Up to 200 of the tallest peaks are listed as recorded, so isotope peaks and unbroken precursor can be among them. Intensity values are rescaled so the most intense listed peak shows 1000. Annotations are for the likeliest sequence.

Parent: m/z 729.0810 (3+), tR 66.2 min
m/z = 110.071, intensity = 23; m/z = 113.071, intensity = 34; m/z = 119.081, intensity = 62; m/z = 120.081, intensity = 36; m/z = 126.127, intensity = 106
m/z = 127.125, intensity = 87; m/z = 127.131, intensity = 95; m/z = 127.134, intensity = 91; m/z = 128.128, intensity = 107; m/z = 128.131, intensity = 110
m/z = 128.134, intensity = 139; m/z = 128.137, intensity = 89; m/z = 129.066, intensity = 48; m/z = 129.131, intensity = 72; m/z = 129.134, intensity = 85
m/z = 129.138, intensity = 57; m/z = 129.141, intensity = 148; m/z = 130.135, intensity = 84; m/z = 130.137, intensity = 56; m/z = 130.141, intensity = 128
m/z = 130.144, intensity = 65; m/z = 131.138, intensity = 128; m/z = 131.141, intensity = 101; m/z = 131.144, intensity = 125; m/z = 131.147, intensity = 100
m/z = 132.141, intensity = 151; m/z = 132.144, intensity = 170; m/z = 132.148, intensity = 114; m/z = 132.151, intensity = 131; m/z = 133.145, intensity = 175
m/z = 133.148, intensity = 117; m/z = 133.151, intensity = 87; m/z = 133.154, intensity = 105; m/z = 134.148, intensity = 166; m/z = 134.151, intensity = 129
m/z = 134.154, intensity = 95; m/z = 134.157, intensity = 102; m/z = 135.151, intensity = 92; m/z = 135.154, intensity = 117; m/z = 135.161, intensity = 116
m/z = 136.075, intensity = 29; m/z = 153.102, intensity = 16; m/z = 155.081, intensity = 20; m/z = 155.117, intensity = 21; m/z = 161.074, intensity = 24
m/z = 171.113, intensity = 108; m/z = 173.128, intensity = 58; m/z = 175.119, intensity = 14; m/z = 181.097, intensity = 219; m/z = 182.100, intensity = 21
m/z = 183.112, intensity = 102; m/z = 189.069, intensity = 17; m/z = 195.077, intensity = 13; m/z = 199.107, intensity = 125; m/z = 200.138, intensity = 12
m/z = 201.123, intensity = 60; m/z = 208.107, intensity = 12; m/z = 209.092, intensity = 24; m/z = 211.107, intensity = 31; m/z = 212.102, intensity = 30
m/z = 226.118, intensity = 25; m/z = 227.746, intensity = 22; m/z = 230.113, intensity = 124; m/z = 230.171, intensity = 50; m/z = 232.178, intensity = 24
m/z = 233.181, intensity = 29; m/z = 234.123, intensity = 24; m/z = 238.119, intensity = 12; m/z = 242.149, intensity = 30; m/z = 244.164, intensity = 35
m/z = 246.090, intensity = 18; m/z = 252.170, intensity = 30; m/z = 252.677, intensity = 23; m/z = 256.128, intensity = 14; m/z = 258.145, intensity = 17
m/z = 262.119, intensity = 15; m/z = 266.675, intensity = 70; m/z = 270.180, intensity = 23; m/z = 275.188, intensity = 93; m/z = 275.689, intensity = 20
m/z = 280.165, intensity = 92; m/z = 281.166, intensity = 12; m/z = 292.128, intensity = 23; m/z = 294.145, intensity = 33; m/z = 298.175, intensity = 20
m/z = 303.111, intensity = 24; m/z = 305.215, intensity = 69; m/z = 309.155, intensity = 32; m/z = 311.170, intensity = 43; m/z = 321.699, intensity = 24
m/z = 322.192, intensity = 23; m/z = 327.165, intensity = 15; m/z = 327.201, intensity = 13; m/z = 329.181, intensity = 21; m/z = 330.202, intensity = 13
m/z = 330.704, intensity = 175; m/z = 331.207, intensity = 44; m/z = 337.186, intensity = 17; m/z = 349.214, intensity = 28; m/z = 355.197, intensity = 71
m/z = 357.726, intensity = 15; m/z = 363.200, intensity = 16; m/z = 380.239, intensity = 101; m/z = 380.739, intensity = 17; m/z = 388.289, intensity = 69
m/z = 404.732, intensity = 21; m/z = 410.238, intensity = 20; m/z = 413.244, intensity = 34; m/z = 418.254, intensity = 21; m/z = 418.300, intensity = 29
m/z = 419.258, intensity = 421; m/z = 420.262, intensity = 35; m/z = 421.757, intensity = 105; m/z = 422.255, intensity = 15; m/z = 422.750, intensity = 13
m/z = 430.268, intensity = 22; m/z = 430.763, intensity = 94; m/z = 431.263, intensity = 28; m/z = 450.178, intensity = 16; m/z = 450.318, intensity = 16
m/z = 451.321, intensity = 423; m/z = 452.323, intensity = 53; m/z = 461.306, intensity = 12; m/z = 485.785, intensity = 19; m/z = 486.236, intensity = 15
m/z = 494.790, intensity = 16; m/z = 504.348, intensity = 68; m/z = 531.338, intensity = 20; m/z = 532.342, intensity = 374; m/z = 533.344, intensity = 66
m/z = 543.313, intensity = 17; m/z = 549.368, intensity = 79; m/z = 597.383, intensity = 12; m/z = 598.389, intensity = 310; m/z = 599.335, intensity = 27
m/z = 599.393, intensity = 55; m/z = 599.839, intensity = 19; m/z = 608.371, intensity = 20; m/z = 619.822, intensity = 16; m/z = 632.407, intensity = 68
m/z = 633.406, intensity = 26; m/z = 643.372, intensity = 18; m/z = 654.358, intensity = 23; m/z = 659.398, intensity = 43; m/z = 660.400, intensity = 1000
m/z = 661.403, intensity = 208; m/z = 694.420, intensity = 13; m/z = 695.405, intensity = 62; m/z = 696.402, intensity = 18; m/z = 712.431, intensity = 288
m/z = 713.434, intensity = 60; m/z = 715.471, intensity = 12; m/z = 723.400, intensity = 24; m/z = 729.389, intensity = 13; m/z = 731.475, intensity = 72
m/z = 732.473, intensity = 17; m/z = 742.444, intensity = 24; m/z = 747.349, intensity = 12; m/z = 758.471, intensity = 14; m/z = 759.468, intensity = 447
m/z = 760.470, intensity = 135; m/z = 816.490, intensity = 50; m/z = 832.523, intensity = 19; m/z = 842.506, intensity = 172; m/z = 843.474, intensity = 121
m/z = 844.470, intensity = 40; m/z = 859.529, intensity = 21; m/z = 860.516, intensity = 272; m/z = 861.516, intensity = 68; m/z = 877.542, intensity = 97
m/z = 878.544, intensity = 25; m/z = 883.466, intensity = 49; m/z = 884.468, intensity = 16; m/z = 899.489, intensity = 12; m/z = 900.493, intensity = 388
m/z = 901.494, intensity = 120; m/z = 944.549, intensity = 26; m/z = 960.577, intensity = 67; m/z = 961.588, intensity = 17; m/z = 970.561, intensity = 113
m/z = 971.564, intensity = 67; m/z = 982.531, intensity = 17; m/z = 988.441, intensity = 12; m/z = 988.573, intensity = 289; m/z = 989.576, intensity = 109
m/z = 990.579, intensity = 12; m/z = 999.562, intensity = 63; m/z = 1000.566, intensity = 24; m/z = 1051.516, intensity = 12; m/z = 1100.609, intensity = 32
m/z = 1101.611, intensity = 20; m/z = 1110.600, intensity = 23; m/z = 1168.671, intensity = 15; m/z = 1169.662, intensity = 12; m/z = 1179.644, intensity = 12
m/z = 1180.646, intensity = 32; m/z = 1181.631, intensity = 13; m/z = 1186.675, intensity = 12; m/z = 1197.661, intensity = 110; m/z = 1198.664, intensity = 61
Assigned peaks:
y1	451.321
y2	598.389
y3	712.431
y4	843.474
y5	900.493
y6	999.562
y7	1100.609
y8	1197.661
y8++	599.335
b1	419.258
b2	532.342
b3	660.400
b4	759.468
b5	860.516
b6	988.573
b8	1186.675
y3-H2O	694.420
y3-NH3	695.405
y5-NH3	883.466
y6-NH3	982.531
y8-H2O	1179.644
y8-NH3	1180.646
y9-H2O++	654.358
b3-NH3	643.372
b4-NH3	742.444
b5-H2O	842.506
b6-H2O	970.561
b8-H2O	1168.671
a2	504.348
a3	632.407
a4	731.475
a5	832.523
a6	960.577
precursor-NH3+++	723.400
int. GM-CO	161.074
int. PT-CO	171.113
int. VT-CO	173.128
int. PT-H2O	181.097
int. VT-H2O	183.112
int. GM	189.069
int. PT	199.107
int. VT	201.123
int. TQ-H2O	212.102
int. QP	226.118
int. TQ	230.113
int. NF-CO	234.123
int. LQ	242.149
int. MN	246.090
int. TVG	258.145
int. NF	262.119
int. PTV-H2O	280.165
int. PTV	298.175
int. GMN	303.111
int. TQP-H2O	309.155
int. QVT-H2O	311.170
int. TQP	327.165
int. QVT	329.181
int. PTVG	355.197
int. GMNF	450.178
int. PTVGM	486.236
immonium F	120.081
intact tag	305.215
reporter ion	126.127
reporter ion	127.125
reporter ion	127.131
reporter ion	127.134
reporter ion	128.128
reporter ion	128.131
reporter ion	128.134
reporter ion	128.137
reporter ion	129.131
reporter ion	129.134
reporter ion	129.138
reporter ion	129.141
reporter ion	130.135
reporter ion	130.137
reporter ion	130.141
reporter ion	130.144
reporter ion	131.138
reporter ion	131.141
reporter ion	131.144
reporter ion	131.147
reporter ion	132.141
reporter ion	132.144
reporter ion	132.148
reporter ion	132.151
reporter ion	133.145
reporter ion	133.148
reporter ion	133.151
reporter ion	133.154
reporter ion	134.148
reporter ion	134.151
reporter ion	134.154
reporter ion	134.157
reporter ion	135.151
reporter ion	135.154
reporter ion	135.161
int. PT-H2O isotope	182.100
int. PTV-H2O isotope	281.166
b1 isotope	420.262
y1 isotope	452.323
b2 isotope	533.344
y2 isotope	599.393
y8++ isotope	599.839
a3 isotope	633.406
b3 isotope	661.403
y3-NH3 isotope	696.402
y3 isotope	713.434
a4 isotope	732.473
b4 isotope	760.470
y4 isotope	844.470
b5 isotope	861.516
y5-NH3 isotope	884.468
y5 isotope	901.494
a6 isotope	961.588
b6-H2O isotope	971.564
b6 isotope	989.576
b6 2nd isotope	990.579
y6 isotope	1000.566
y7 isotope	1101.611
y8 isotope	1198.664
Best match: [TMTpro]-NLQVTQPTVGMNFK[TMTpro]
Confidence: near certain, 99%
Mods: a TMTpro tag on the N-terminus and a TMTpro tag on K14
Molecular formula: C85[13C]14H163N21[15N]4O27S
Error: -0.5 ppm
Matched intensity: 83%
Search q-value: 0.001
Termini: one end was not made by the enzyme

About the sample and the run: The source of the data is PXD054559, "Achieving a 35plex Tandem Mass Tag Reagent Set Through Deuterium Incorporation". The sample under study is from Homo sapiens. Experimental condition: material: cells. Protein digestion was performed with trypsin. The data were collected using HCD fragmentation.